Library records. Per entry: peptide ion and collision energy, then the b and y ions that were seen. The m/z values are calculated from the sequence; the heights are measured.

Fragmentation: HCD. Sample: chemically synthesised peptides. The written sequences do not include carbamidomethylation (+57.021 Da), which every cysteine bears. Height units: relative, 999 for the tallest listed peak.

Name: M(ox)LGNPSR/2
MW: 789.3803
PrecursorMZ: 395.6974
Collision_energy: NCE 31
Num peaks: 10
175.119 219 y1
237.127 10 y4²⁺
261.127 154 b2
262.151 81 y2
318.148 54 b3
359.204 416 y3
432.191 25 b4
473.247 155 y4
530.268 999 y5
643.352 182 y6

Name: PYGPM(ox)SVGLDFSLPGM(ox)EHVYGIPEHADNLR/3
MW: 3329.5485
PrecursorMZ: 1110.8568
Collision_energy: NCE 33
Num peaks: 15
175.119 447 y1
261.123 85 b2
402.246 150 y3
517.273 95 y4
588.310 108 y5
649.265 82 b6
760.884 129 y13²⁺
951.464 999 y8
975.960 390 y17²⁺
1121.570 376 y10
1149.552 106 y20²⁺
1284.633 646 y11
1292.118 278 y23²⁺
1380.650 104 b13
1383.702 204 y12

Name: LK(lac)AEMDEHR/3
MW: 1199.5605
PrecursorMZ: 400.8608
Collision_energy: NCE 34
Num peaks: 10
156.593 41 y2²⁺
175.119 999 y1
312.178 235 y2
314.207 375 b2
385.245 47 b3
441.220 168 y3
556.247 187 y4
687.288 183 y5
816.331 133 y6
887.368 61 y7

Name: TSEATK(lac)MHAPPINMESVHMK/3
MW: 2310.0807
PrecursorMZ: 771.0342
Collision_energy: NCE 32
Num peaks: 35
147.113 385 y1
189.087 999 b2
208.110 102 y3²⁺
278.153 74 y2
318.130 238 b3
389.167 125 b4
411.189 79 b7²⁺
415.212 384 y3
431.202 151 y7²⁺
514.281 69 y4
515.237 172 b9²⁺
563.763 38 b10²⁺
593.291 36 y10²⁺
601.313 173 y5
641.818 549 y11²⁺
668.832 41 b12²⁺
677.336 150 y12²⁺
690.330 83 b6
730.355 380 y6
811.386 156 y14²⁺
861.396 43 y7
911.444 39 y15²⁺
958.430 207 b8
961.968 564 y16²⁺
975.439 739 y8
997.486 535 y17²⁺
1029.467 174 b9
1088.523 93 y9
1105.524 133 y19²⁺
1185.575 240 y10
1223.573 12 b11
1282.628 996 y11
1353.665 126 y12
1490.724 81 y13
1621.765 32 y14

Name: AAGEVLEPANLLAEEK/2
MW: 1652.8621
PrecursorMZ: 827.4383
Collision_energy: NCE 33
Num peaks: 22
143.081 94 b2
147.113 49 y1
200.103 140 b3
276.155 51 y2
329.146 320 b4
405.198 30 y3
428.214 123 b5
476.235 160 y4
492.772 35 y9²⁺
541.298 50 b6
589.319 118 y5
670.341 38 b7
702.403 59 y6
767.393 7 b8
816.446 56 y7
838.430 71 b9
887.483 44 y8
984.536 999 y9
1113.579 317 y10
1226.663 376 y11
1325.731 115 y12
1511.795 16 y14

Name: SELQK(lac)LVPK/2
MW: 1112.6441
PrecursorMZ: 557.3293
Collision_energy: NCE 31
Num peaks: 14
147.113 580 y1
217.082 635 b2
244.166 999 y2
330.166 142 b3
343.234 135 y3
392.750 8 y6²⁺
449.292 112 y7²⁺
456.318 57 y4
458.225 47 b4
656.434 277 y5
658.341 51 b5
771.425 9 b6
784.493 301 y6
897.577 177 y7

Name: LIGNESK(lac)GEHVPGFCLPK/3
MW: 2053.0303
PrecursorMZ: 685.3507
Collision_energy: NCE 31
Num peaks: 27
147.113 335 y1
227.175 686 b2
244.166 999 y2
284.197 124 b3
357.250 165 y3
398.240 61 b4
517.280 7 y4
527.282 36 b5
527.779 76 y9²⁺
569.280 59 b10²⁺
618.815 13 b11²⁺
721.370 80 y6
769.386 56 b14²⁺
828.906 38 y14²⁺
849.401 31 b15²⁺
871.452 24 b8
905.943 58 b16²⁺
914.438 64 y16²⁺
917.491 4 y8
970.980 9 y17²⁺
1000.495 8 b9
1054.550 14 y9
1137.553 18 b10
1183.593 4 y10
1236.622 41 b11
1240.614 19 y11
1656.805 6 y14

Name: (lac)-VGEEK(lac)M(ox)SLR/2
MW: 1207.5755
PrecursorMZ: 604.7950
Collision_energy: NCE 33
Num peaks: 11
172.097 254 b1
175.119 999 y1
229.118 471 b2
288.203 153 y2
358.161 99 b3
375.235 258 y3
522.270 371 y4
687.320 98 b5
722.387 214 y5
851.429 331 y6
1037.493 421 y8

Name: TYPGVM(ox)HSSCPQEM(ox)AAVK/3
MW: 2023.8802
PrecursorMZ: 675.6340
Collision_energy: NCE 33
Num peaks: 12
147.113 581 y1
246.181 371 y2
265.118 566 b2
317.218 212 y3
388.255 219 y4
445.226 657 y8²⁺
535.291 176 y5
664.333 334 y6
745.806 30 b13²⁺
792.392 155 y7
832.365 68 y15²⁺
889.445 999 y8